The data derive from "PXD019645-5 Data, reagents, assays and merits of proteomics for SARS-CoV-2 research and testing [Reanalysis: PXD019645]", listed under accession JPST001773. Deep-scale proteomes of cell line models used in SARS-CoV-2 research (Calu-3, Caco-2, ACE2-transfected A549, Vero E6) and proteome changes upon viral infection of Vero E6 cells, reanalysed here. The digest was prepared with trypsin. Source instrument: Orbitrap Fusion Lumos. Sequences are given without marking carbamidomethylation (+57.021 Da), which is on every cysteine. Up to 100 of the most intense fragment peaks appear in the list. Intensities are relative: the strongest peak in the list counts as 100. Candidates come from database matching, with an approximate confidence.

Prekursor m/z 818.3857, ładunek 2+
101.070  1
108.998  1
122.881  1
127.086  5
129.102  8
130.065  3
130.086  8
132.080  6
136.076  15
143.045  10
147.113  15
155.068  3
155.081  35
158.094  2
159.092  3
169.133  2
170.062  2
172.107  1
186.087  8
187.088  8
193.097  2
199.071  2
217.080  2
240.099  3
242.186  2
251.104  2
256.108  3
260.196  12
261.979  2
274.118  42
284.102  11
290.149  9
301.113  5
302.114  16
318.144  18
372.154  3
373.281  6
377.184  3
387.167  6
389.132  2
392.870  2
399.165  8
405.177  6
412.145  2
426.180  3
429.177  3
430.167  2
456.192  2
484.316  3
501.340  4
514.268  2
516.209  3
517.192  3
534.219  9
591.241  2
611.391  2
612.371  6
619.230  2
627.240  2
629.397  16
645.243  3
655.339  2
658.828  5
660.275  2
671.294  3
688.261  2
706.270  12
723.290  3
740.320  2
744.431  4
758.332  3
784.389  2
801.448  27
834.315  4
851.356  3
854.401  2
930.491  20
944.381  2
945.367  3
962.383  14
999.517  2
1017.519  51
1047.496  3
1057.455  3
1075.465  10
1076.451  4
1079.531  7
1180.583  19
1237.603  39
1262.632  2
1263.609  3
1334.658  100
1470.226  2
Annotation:
  101.070 immonium Q
  127.086 PG-CO internal
  129.102 y1-H2O
  130.086 y1-NH3
  136.076 immonium Y
  147.113 y1
  155.081 PG internal
  159.092 immonium W
  199.071 SE-H2O internal
  217.080 SE internal
  242.186 y2-H2O
  251.104 YS internal
  260.196 y2
  274.118 a2
  284.102 b2-H2O
  301.113 GDQ internal
  302.114 b2
  318.144 PGY internal
  372.154 DQQ internal
  373.281 y3
  389.132 SEGD internal
  399.165 b3
  405.177 PGYS internal
  456.192 b4
  484.316 y4-NH3
  501.340 y4
  534.219 PGYSE internal
  591.241 PGYSEG internal
  612.371 y5-NH3
  629.397 y5
  658.828 y12-H2O++
  744.431 y6
  801.448 y7
  930.491 y8
  999.517 y9-H2O
  1017.519 y9
  1180.583 y10
  1237.603 y11
  1334.658 y12
Ranking:
1. DWPGYSEGDQQLLK: 0.99
Mods: none
Molecular formula: C73H106N18O25
Error: -0.5 ppm
Matched intensity: 73%
Backbone bonds with an ion: 12 of 13
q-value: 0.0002
Observed mass: 1634.757 Da
Stretches of unproven order: D1-W2